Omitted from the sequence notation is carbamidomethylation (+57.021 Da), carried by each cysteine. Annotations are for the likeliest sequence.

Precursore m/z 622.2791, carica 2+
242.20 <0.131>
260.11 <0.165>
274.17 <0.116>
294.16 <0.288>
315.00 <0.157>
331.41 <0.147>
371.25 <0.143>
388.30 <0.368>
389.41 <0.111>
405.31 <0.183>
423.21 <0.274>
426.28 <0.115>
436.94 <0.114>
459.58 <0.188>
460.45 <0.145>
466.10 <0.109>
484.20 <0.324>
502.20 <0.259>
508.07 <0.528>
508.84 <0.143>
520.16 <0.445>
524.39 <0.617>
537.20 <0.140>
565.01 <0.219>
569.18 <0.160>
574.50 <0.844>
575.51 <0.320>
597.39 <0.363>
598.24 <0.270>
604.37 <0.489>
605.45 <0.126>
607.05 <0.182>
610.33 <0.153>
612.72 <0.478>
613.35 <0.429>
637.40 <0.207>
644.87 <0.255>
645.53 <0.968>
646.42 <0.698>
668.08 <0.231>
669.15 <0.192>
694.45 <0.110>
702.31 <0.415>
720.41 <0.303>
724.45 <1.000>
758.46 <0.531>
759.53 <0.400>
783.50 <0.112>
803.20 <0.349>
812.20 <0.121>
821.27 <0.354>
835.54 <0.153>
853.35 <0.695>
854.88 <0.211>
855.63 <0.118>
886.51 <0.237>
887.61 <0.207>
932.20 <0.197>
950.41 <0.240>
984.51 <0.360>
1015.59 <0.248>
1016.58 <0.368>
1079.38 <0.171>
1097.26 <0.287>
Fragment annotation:
294.16,y2
423.21,y3
524.39,y4
637.40,y5
724.45,y6
853.35,y7
984.51,y8
260.11,b3
520.16,b5
607.05,b6
720.41,b7
821.27,b8
950.41,b9
1097.26,b10
405.31,y3-H2O
242.20,b3-H2O
502.20,b5-H2O
702.31,b7-H2O
1079.38,b10-H2O
613.35,prec-H2O²⁺
Likeliest peptide: GSDMESLTEFK
Estimated probability: 99%
Mods: none
Backbone bonds with an ion: 8 of 10
Residues whose order the peaks leave open: G1-D3

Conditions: The sample derives from Oryza sativa. Conditions of this sample: material: undifferentiated cultured cells; extract: tryptic digest. The digestion used trypsin. Measured on LTQ Orbitrap. Expect fragment mass errors of up to 0.5 m/z.